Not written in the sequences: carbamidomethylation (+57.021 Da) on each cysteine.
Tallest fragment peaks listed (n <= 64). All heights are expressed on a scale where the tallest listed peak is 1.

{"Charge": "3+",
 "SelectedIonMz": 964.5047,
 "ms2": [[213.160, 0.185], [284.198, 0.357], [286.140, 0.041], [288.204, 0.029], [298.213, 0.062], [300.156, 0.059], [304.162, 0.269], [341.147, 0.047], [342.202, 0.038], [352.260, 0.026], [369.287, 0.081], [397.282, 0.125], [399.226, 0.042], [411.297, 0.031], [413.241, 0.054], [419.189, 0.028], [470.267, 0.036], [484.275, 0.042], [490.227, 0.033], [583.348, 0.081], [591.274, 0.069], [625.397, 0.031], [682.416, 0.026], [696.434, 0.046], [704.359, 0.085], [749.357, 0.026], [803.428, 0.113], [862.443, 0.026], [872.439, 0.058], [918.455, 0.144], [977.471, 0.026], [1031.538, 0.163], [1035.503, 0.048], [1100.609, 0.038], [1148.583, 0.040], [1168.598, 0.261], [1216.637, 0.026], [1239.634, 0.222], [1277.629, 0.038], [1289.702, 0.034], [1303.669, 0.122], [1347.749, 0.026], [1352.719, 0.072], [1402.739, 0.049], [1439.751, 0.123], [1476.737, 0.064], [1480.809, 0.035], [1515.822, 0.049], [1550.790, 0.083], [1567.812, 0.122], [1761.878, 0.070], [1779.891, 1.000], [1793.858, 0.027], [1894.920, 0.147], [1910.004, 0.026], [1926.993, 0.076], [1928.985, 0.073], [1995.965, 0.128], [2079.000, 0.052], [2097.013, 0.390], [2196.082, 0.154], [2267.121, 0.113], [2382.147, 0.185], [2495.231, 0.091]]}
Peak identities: y2 +ER at 304.162, y3 +D at 419.189, y4 +A at 490.227, y5 +T at 591.274, y6 +L at 704.359, y7 +V at 803.428, y8 +D at 918.455, y9 +L at 1031.538, y10 +H at 1168.598, y11 +A at 1239.634, y12 +L at 1352.719, y13 +S at 1439.751, y14 +Q at 1567.812, y16 +PD at 1779.891, y17 +D at 1894.920, y18 +T at 1995.965, y19 +T at 2097.013, y20 +V at 2196.082, y21 +A at 2267.121, y22 +D at 2382.147, y23 +L at 2495.231, b2 +LV at 213.160, b3 +A at 284.198, b4 +L at 397.282, b6 +LD at 625.397, b7 +A at 696.434, y14-NH3 at 1550.790, y16-H2O at 1761.878, y19-H2O at 2079.000, a4 at 369.287, internal DAV at 286.140, internal ALL at 298.213, internal LDA at 300.156, internal PDQ at 341.147, internal LLD at 342.202, internal LDAV at 399.226, internal ALLD at 413.241
Peptide matches: {"LVALLDAVTTDPDQSLAHLDVLTADER": "very strong"}
Formula: C125H207N33O45
Calculated monoisotopic mass: 2890.4924 Da
Share of listed intensity explained: 82%
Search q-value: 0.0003
Stretches of unproven order: L1-V2, P12-D13, E26-R27

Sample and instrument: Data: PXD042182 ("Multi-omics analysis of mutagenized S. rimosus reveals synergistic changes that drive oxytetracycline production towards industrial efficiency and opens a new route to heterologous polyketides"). The sample was taken from Streptomyces rimosus subsp. rimosus. Digest: trypsin. Mass spectrometer: Q Exactive HF. These are deconvoluted peaks, so an ion of higher charge, the precursor included, can appear at its 1+ m/z.